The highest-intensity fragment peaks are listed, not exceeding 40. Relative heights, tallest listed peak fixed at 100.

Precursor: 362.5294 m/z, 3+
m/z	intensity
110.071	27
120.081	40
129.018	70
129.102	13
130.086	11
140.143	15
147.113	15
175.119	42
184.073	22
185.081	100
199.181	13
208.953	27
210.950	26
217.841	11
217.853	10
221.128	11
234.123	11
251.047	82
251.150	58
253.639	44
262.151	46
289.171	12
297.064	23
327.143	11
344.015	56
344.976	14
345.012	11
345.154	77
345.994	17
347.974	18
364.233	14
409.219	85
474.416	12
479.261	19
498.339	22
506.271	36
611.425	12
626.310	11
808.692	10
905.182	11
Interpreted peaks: 409.22 y_3, 251.15 b_2, 262.15 y_2, 253.64 y_4(2+), 175.12 y_1, 120.08 imm(F), 506.27 y_4, 110.07 imm(H), 479.26 b_4, 364.23 b_3
Peptide call: IHIDTPFSR
Probability: 0.99
Theoretical neutral mass: 1084.5665 Da
Mass error: -0.2 ppm
Share of listed intensity explained: 35%
Backbone bonds with an ion: 7 of 8
Taxon: Phaffia rhodozyma
Neutral mass: 1084.566 Da

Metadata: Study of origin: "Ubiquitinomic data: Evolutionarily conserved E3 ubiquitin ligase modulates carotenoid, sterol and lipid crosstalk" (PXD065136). The sample is from Phaffia rhodozyma. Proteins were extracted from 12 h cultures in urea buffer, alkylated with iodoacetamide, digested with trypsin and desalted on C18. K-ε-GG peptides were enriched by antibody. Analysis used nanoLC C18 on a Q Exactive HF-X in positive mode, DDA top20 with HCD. Conditions of this sample: strain: CBS 6938; genotype: wild type; material: cells; time: 12 h culture; extract: K-ε-GG ubiquitin remnant peptide enrichment. Protease: trypsin. Setup: Q Exactive HF-X, HCD.